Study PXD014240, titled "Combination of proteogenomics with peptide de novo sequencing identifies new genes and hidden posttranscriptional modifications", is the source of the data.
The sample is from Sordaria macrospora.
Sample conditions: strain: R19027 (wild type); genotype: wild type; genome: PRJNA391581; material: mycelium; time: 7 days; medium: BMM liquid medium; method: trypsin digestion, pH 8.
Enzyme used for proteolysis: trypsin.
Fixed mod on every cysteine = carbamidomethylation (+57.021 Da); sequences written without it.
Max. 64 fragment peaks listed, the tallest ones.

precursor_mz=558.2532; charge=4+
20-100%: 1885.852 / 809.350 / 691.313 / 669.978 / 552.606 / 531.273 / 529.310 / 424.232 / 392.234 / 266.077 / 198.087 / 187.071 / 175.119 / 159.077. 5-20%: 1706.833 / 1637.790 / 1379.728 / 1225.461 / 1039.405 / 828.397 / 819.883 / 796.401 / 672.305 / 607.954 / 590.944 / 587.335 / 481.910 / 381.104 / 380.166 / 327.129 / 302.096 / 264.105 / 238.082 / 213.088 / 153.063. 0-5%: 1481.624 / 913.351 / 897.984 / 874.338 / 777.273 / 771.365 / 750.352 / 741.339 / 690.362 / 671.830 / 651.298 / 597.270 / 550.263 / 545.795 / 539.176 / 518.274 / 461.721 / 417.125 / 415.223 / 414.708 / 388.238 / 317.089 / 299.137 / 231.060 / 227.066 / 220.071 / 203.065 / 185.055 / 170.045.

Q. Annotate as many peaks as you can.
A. [(175.119, "y1+ +R"), (388.238, "y3+ +GR"), (587.335, "y5+ +AQ"), (424.232, "y7++ +IM(+15.99)"), (671.830, "y11++"), (481.910, "y12+++ +T"), (828.397, "y14++ +PD"), (552.606, "y14+++"), (590.944, "y15+++ +D"), (1885.852, "y16+ +D"), (672.305, "y17+++ +E"), (691.313, "y18+++ +G"), (159.077, "b2+ +GT"), (392.234, "y7-CH4SO++"), (1379.728, "y12-CH4SO+"), (771.365, "y13-NH3++"), (1637.790, "y14-H2O+"), (796.401, "y14-CH4SO++"), (819.883, "y14-NH3++"), (1706.833, "y15-CH4SO+"), (198.087, "b3-H2O+"), (327.129, "b4-H2O+"), (913.351, "b17-NH3++"), (187.071, "internal GE"), (203.065, "internal DD-CO"), (213.088, "internal DP"), (231.060, "internal DD"), (302.096, "internal GED"), (417.125, "internal GEDD")]

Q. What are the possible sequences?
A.
1. GTGEDDPDTSRHDIM(+15.99)AQGRR, probability 99%